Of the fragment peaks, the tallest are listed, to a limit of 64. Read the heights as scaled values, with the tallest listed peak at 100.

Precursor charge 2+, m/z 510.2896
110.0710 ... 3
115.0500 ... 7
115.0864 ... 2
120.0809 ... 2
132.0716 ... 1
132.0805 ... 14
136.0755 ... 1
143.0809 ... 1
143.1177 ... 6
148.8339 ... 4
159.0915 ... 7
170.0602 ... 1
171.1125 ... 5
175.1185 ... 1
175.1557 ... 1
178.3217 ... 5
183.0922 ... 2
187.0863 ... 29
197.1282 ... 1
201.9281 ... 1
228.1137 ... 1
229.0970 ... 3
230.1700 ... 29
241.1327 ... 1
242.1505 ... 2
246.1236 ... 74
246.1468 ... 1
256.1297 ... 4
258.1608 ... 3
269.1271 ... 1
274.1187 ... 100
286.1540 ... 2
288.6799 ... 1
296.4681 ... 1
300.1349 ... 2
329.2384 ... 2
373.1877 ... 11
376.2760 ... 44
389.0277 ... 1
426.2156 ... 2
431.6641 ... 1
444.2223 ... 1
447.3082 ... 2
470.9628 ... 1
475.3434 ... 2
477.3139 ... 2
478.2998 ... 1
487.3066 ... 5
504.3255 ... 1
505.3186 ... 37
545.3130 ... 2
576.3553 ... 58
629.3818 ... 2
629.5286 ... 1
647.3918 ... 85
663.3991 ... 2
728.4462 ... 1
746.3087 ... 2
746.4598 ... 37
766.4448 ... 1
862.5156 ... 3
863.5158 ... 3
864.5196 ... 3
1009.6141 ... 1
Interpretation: SWVAAEK(tmt) - secure, 98%
PTMs: a TMT 6/10/11-plex tag on K7
Elemental formula: C44[13C]4H75N10[15N]O13
Calculated mass: 1018.5650 Da
Matched intensity: 81%
Backbone bonds with an ion: 5 of 6
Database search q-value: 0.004
Precursor neutral mass: 1018.565 Da
Order not shown by the fragments: S1-W2
Ion assignments:
110.0710 ... 3 = unknown
115.0500 ... 7 = unknown
115.0864 ... 2 = AA-28 internal
120.0809 ... 2 = unknown
132.0716 ... 1 = unknown
132.0805 ... 14 = unknown
136.0755 ... 1 = unknown
143.0809 ... 1 = AA internal
143.1177 ... 6 = VA-28 internal
148.8339 ... 4 = unknown
159.0915 ... 7 = imm. W
170.0602 ... 1 = unknown
171.1125 ... 5 = VA internal
175.1185 ... 1 = unknown
175.1557 ... 1 = unknown
178.3217 ... 5 = unknown
183.0922 ... 2 = unknown
187.0863 ... 29 = unknown
197.1282 ... 1 = unknown
201.9281 ... 1 = unknown
228.1137 ... 1 = unknown
229.0970 ... 3 = unknown
230.1700 ... 29 = whole tag
241.1327 ... 1 = unknown
242.1505 ... 2 = VAA internal
246.1236 ... 74 = a2
246.1468 ... 1 = unknown
256.1297 ... 4 = unknown
258.1608 ... 3 = WV-28 internal
269.1271 ... 1 = unknown
274.1187 ... 100 = b2
286.1540 ... 2 = WV internal
288.6799 ... 1 = unknown
296.4681 ... 1 = unknown
300.1349 ... 2 = unknown
329.2384 ... 2 = unknown
373.1877 ... 11 = b3
376.2760 ... 44 = y1
389.0277 ... 1 = unknown
426.2156 ... 2 = b4-18
431.6641 ... 1 = unknown
444.2223 ... 1 = b4
447.3082 ... 2 = unknown
470.9628 ... 1 = unknown
475.3434 ... 2 = unknown
477.3139 ... 2 = unknown
478.2998 ... 1 = unknown
487.3066 ... 5 = y2-18
504.3255 ... 1 = unknown
505.3186 ... 37 = y2
545.3130 ... 2 = unknown
576.3553 ... 58 = y3
629.3818 ... 2 = y4-18
629.5286 ... 1 = unknown
647.3918 ... 85 = y4
663.3991 ... 2 = unknown
728.4462 ... 1 = y5-18
746.3087 ... 2 = unknown
746.4598 ... 37 = y5
766.4448 ... 1 = unknown
862.5156 ... 3 = unknown
863.5158 ... 3 = unknown
864.5196 ... 3 = unknown
1009.6141 ... 1 = unknown

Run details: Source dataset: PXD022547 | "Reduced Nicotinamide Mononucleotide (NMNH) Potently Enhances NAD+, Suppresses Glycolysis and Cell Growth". Biological source: Homo sapiens. Recorded for this sample: material: cultured cells. Protease: trypsin. Instrument: Orbitrap Fusion Lumos, HCD.